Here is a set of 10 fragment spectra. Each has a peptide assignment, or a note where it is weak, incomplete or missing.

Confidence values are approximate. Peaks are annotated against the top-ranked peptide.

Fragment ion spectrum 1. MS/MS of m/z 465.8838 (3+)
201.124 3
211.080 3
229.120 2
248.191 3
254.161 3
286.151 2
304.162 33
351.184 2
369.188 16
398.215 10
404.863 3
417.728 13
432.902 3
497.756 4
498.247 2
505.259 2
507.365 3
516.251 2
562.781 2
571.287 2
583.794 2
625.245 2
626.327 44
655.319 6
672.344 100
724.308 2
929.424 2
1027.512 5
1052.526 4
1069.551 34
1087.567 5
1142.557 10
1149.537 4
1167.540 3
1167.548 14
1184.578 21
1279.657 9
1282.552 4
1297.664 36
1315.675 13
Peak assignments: a2 (201.124) | b2 (229.120) | internal-PR (254.161) | y2-H2O (286.151) | y2 (304.162) | internal-PRD (369.188) | b9-H3PO4 2+ (497.756) | b6-H3PO4 (626.327) | y5-NH3 (655.319) | y5 (672.344) | b6 (724.308) | y9-H3PO4 (1069.551) | y9-H2O (1149.537) | y9 (1167.540) | y10-H3PO4 (1184.578) | y10 (1282.552)
Candidate: IDGTRT[+79.9663]PRDER
Confidence: uncertain
Other possibilities: IDGT[+79.9663]RTPRDER, outside chance

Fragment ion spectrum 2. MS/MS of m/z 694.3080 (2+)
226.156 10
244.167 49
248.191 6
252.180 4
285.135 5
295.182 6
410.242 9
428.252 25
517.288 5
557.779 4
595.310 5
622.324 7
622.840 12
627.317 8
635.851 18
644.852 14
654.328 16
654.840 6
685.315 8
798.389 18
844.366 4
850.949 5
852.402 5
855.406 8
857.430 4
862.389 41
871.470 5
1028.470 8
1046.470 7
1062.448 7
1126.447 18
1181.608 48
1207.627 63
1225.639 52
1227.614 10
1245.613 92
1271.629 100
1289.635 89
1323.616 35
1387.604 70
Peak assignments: y2-H2O (226.156) | y2 (244.167) | y4-H2O (410.242) | y4 (428.252) | parent-H2O 2+ (685.315) | b8-H3PO4 (862.389) | b10-H3PO4 (1046.470) | b10-H2O (1126.447) | parent (1387.604)
Candidate: RGPSFM[+15.9949]TS[+79.9663]PSPK
Confidence: outside chance
Other possibilities: RGPS[+79.9663]FM[+15.9949]TSPSPK, outside chance; RGPSFM[+15.9949]T[+79.9663]SPSPK, outside chance

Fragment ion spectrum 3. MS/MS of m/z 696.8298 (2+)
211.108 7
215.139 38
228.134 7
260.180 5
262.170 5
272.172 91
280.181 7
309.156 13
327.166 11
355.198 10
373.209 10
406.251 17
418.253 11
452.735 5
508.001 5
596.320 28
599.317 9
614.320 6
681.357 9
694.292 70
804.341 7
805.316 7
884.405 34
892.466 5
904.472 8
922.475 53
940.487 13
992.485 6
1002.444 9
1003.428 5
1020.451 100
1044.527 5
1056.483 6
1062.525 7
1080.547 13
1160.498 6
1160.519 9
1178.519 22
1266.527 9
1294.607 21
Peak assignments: b2 (215.139) | y2 (272.172) | internal-PTQ-H2O (309.156) | internal-PTQ (327.166) | b4-H2O (355.198) | b4 (373.209) | y6-H3PO4 (596.320) | b7-H2O (681.357) | y6 (694.292) | y7-H2O (804.341) | y9-H2O (1002.444) | y9-NH3 (1003.428) | y9 (1020.451) | y11-H3PO4 (1080.547) | y11-H2O (1160.519) | y11 (1178.519)
Candidate: TLGTPTQPGST[+79.9663]PR
Confidence: favoured
Other possibilities: TLGTPTQPGS[+79.9663]TPR, outside chance

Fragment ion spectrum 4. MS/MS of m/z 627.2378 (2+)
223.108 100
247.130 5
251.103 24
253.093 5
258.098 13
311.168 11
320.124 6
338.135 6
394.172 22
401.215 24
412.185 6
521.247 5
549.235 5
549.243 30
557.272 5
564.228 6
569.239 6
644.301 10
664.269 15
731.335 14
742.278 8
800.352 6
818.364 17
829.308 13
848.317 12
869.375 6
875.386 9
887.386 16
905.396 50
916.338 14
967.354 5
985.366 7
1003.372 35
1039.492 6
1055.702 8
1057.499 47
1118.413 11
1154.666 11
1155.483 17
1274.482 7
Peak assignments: a2 (223.108) | b2 (251.103) | b3-H2O (320.124) | b3 (338.135) | y3 (401.215) | y5-H3PO4 (557.272) | y6-H3PO4 (644.301) | y7-H3PO4 (731.335) | y6 (742.278) | y8-H3PO4 (818.364) | y7 (829.308) | y9-H3PO4 (905.396) | y8 (916.338) | y9-H2O (985.366) | y9 (1003.372)
Candidate: SYSSSSSS[+79.9663]PER
Confidence: favoured
Other possibilities: SYSSSSS[+79.9663]SPER, outside chance

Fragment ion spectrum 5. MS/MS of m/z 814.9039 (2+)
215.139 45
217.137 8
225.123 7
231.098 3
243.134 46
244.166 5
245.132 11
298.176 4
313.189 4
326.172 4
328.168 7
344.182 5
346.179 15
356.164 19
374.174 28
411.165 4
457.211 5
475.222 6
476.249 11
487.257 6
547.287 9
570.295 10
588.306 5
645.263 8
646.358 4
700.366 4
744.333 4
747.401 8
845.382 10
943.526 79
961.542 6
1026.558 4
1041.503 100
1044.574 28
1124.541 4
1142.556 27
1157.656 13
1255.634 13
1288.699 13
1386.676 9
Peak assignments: a2 (215.139) | internal-IM-CO (217.137) | b2-H2O (225.123) | b2 (243.134) | y2 (244.166) | internal-IM (245.132) | internal-TPV (298.176) | y3-H3PO4 (313.189) | a3 (346.179) | b3-H2O (356.164) | b3 (374.174) | y3 (411.165) | y4-H3PO4 (476.249) | b4 (487.257) | y5-H3PO4 (547.287) | b5-H2O (570.295) | b5 (588.306) | y5 (645.263) | y6-H3PO4 (646.358) | y6 (744.333) | y7-H3PO4 (747.401) | y7 (845.382) | y9-H3PO4 (943.526) | y9 (1041.503) | y10-H3PO4 (1044.574) | y10-H2O (1124.541) | y10 (1142.556) | y11-H3PO4 (1157.656) | y11 (1255.634) | y12-H3PO4 (1288.699) | y12 (1386.676)
Candidate: EIMLTPVTVAYS[+79.9663]PK
Confidence: secure

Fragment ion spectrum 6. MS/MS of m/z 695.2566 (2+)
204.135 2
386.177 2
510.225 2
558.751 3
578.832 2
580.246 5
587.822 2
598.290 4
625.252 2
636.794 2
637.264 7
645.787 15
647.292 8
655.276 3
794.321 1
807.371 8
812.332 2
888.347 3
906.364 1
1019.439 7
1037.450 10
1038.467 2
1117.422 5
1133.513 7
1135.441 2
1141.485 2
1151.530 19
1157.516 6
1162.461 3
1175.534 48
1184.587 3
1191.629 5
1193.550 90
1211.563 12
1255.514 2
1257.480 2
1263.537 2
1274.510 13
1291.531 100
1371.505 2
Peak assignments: y3-H2O (386.177) | y7-H3PO4 (812.332) | b7-H3PO4 (888.347) | b9-H3PO4 (1117.422) | y9-H3PO4 (1135.441)
Candidate: RS[+79.9663]RSHS[+79.9663]DNDR
Confidence: uncertain
Other possibilities: RS[+79.9663]RS[+79.9663]HSDNDR, outside chance; RSRS[+79.9663]HS[+79.9663]DNDR, outside chance

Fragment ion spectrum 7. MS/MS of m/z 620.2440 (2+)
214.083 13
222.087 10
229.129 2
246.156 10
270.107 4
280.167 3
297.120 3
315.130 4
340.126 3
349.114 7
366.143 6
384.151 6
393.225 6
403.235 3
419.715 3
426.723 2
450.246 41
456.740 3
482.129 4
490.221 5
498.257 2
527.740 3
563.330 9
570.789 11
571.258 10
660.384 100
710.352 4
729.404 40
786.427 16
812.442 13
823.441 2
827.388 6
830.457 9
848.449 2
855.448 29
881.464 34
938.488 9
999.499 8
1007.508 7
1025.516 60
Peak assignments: b3-H3PO4 (214.083) | y2-NH3 (229.129) | y2 (246.156) | b4-H3PO4 (315.130) | y3 (393.225) | y4 (450.246) | b5-H3PO4 (482.129) | y10-H3PO4 2+ (527.740) | y5 (563.330) | parent-H3PO4 2+ (571.258) | y6 (660.384) | y7-H3PO4 (729.404) | y7 (827.388) | y8-H3PO4 (830.457)
Candidate: SGS[+79.9663]TS[+79.9663]PLGFAR
Confidence: probable
Other possibilities: S[+79.9663]GSTS[+79.9663]PLGFAR, outside chance

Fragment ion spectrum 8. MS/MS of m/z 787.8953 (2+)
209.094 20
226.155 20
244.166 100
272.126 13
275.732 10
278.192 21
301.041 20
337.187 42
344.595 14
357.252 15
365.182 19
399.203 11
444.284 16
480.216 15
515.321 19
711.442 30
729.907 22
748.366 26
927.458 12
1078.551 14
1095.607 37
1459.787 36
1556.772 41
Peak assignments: b2-NH3 (209.094) | y2-H2O (226.155) | y2 (244.166) | internal-GVD (272.126) | y3 (357.252) | b4-NH3 (365.182) | y4 (444.284) | b5-NH3 (480.216) | y5 (515.321) | y7 (711.442) | y10 (1078.551) | y11-H3PO4 (1095.607)
Candidate: QPGVDSLS[+79.9663]PVASLPK
Confidence: probable
Other possibilities: QPGVDS[+79.9663]LSPVASLPK, outside chance

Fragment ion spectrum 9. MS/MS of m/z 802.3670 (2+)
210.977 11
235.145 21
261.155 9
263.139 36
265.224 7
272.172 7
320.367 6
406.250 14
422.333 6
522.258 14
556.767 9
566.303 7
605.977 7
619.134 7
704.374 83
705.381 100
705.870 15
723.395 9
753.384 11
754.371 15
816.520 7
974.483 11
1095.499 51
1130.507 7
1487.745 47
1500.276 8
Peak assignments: a2 (235.145) | y2 (261.155) | b2 (263.139) | y10-H3PO4 2+ (522.258) | y5 (566.303) | parent-H3PO4 2+ (753.384) | y9 (974.483)
Candidate: VYISS[+79.9663]PHSSPAHNK
Confidence: favoured

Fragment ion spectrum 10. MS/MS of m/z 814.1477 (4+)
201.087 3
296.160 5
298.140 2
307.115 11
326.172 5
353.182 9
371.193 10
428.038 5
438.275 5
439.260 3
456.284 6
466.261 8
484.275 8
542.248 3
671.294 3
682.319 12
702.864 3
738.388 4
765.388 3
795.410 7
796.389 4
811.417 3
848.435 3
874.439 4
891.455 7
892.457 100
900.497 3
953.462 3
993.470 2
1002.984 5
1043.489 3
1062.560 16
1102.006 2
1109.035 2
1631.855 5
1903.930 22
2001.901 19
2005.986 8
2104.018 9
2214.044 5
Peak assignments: b3-H2O (298.140) | b8 (811.417) | y8 (900.497) | y18-H3PO4 2+ (1002.984) | y17-H3PO4 (1903.930) | y17 (2001.901) | y19-H3PO4 (2104.018)
Candidate: VSEPVEIGIQVTPDEDDHLLS[+79.9663]PTKGIC[+57.0215]PK
Confidence: uncertain

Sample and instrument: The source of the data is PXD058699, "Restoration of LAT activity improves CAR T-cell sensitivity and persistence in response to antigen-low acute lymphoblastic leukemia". Taxonomy: Homo sapiens. The proteins were cleaved with trypsin. Which instrument? Q Exactive HF-X. The peak lists were processed by MaxQuant, which moves fragments of known charge to their 1+ m/z.